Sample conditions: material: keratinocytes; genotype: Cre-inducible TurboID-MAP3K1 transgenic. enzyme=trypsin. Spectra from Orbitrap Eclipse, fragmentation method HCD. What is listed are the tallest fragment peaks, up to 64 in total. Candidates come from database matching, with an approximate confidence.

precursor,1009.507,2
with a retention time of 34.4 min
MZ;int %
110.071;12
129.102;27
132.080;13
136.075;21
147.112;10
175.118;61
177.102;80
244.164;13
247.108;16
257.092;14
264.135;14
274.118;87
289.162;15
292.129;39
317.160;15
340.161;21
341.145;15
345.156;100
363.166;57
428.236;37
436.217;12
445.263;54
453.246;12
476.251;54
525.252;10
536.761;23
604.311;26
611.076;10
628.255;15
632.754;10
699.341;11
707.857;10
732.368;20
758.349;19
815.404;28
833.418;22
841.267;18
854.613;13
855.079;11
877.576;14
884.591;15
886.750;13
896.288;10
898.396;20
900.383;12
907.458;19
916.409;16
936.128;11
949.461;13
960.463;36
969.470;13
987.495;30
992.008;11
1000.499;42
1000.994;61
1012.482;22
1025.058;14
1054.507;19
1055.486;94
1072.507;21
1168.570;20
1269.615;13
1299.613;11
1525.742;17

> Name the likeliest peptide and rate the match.
(+57.02)-FSALQQTLPAENTDNRR - probable

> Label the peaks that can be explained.
175.12 = y1, 177.10 = a1, 264.14 = a2, 274.12 = b2-H2O, 292.13 = b2, 345.16 = b3-H2O, 363.17 = b3, 428.24 = y3-NH3, 445.26 = y3, 476.25 = b4, 536.76 = y9²⁺, 604.31 = b5, 628.26 = PAENTD internal, 699.34 = y12-NH3²⁺, 707.86 = y12²⁺, 732.37 = b6, 758.35 = y6-NH3, 815.40 = b7-H2O, 833.42 = b7, 907.46 = y16²⁺, 1000.50 = prec-H2O²⁺, 1000.99 = prec-NH3²⁺, 1054.51 = y9-H2O, 1055.49 = y9-NH3, 1072.51 = y9, 1168.57 = y10-NH3, 1269.62 = y11-NH3, 1525.74 = y13-NH3

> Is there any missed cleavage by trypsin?
n = 1; after R16.

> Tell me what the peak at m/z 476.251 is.
That's b4 at m/z 476.251, in other words the first 4 residues (FSAL), charge 1+.